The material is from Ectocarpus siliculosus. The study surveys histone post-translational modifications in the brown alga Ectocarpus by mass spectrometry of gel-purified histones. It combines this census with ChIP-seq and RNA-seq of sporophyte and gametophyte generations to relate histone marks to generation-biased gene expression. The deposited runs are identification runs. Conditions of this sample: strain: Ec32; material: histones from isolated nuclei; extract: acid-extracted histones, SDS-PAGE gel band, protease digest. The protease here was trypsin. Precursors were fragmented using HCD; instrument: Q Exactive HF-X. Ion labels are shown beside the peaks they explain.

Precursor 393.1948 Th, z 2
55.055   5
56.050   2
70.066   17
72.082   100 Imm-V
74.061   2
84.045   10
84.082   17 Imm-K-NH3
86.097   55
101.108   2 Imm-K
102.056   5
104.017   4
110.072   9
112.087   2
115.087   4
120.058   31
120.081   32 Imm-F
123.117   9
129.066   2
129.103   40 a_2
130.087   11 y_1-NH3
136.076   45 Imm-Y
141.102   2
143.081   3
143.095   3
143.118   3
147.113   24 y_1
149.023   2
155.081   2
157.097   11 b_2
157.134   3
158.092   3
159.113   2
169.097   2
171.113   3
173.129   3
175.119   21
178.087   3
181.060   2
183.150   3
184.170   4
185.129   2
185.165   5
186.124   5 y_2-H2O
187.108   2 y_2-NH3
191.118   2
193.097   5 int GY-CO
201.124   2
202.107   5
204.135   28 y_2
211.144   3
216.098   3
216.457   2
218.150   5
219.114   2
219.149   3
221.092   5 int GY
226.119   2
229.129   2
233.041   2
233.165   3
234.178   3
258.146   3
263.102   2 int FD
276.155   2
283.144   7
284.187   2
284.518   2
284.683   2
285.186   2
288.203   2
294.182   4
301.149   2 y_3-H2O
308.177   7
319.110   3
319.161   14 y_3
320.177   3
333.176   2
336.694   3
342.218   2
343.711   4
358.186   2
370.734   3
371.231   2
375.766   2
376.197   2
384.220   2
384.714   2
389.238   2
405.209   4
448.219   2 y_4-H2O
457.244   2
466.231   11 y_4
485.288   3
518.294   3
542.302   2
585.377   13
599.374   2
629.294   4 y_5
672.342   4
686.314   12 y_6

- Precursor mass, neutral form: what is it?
  Computed: 784.375 Da. Method: (m/z − 1.00728) × 2.

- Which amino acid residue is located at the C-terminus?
  Lysine (K)

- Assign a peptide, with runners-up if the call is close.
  {"VGYFDGK": 0.99}

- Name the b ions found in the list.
  b2.